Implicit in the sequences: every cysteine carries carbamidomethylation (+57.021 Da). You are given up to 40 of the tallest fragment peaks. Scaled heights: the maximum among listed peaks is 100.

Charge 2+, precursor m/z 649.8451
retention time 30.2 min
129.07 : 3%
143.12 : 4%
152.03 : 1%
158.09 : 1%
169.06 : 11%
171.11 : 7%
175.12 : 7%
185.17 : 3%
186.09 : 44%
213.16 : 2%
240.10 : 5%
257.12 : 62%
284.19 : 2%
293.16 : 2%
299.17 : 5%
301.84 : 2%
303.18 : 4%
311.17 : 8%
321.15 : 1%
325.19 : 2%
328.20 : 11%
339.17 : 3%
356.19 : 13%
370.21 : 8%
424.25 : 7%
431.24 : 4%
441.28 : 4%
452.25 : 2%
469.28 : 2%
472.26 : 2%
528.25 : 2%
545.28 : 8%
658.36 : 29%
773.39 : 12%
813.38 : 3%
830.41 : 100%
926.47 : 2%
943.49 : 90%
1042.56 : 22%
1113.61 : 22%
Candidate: GQAVLGDLNQQR - confident
Mods: none; Formula: C53H91N19O19; Precursor mass error: +1.4 ppm; Share of listed intensity explained: 93%; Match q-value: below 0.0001; Species: Sordaria macrospora; Precursor neutral mass: 1297.676 Da
Fragment matches:
143.12 int AV-CO
158.09 a2+
169.06 b2-NH3+
171.11 int AV
175.12 y1+
185.17 int VL-CO
186.09 b2+
213.16 int VL
240.10 b3-NH3+
257.12 b3+
284.19 int AVL
299.17 int QAV
303.18 y2+
328.20 a4+
339.17 b4-NH3+
356.19 b4+
431.24 y3+
441.28 a5+
452.25 b5-NH3+
469.28 b5+
472.26 y8++
528.25 y4-NH3+
545.28 y4+
658.36 y5+
773.39 y6+
813.38 y7-NH3+
830.41 y7+
926.47 y8-NH3+
943.49 y8+
1042.56 y9+
1113.61 y10+

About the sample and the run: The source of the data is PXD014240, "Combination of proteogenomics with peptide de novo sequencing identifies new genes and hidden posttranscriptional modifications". The sample is from Sordaria macrospora. Conditions of this sample: strain: R19027 (wild type); genotype: wild type; genome: PRJNA391581; material: mycelium; time: 7 days; medium: BMM liquid medium; method: trypsin digestion, pH 8. Digestion was done with trypsin.